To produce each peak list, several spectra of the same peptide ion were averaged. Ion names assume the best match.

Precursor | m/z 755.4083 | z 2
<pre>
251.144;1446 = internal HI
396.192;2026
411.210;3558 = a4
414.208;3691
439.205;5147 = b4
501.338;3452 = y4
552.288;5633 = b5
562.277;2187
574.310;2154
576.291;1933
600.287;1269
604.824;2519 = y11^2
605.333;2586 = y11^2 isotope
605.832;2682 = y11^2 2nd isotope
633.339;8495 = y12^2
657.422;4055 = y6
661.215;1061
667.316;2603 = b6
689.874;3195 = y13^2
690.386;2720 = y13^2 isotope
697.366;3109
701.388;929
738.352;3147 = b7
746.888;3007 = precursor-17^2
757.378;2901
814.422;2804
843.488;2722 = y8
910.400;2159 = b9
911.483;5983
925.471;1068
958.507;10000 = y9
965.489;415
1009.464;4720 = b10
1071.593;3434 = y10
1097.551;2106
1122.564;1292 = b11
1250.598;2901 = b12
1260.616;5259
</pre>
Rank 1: MLGHIDADGVLQLK
Confidence: 99%
Formula: C66H112N18O20S
Explained intensity: 68%
Bond coverage: 12 of 13

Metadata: organism=Zea mays. MS2 fragmentation method: CID.